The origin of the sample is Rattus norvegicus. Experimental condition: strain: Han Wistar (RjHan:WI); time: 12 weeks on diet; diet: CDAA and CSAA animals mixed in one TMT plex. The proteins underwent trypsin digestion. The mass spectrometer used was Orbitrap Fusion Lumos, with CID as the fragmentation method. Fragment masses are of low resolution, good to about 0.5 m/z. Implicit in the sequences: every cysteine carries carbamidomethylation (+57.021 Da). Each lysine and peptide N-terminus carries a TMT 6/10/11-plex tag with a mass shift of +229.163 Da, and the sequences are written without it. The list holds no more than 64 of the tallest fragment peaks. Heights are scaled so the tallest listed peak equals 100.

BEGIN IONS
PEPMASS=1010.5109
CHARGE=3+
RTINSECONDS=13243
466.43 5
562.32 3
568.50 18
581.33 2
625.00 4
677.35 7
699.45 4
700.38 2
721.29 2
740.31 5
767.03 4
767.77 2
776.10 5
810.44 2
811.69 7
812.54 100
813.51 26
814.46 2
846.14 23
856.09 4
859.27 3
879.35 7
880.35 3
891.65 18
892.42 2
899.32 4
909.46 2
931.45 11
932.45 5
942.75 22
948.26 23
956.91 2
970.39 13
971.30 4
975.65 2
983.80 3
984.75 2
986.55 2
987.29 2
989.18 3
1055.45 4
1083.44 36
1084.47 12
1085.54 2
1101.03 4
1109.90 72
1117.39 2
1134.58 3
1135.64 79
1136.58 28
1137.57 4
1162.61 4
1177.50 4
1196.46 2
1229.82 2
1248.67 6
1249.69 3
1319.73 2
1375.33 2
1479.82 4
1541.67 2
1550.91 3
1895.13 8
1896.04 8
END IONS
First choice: AIVDALPPPCESACALPM(+15.99)DVDKW
ID confidence: high, 98%
Chemical formula: C128[13C]8H215N29[15N]2O40S3 | Share of listed intensity explained: 61% | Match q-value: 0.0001 | Protein's organism: Rattus norvegicus | Observed mass: 3028.511 Da | Cleavage: one end was not made by the enzyme | Residues the ladder does not order: A1-A5, P8-C14, P17-V20, K22-W23
Fragment matches: 812.54 b6; 1135.64 y7; 1109.90 y17++; 1136.58 y7 iso1; 813.51 b6 iso1; 948.26 b16++; 568.50 y7++; 1895.13 b16; 1896.04 b16 iso1; 677.35 y3; 1248.67 y8; 856.09 b14++; 699.45 b5; 625.00 y8++; 562.32 y2; 1249.69 y8 iso1; 810.44 y12-H2O++; 909.46 b7; 1319.73 y9; 700.38 b5 iso1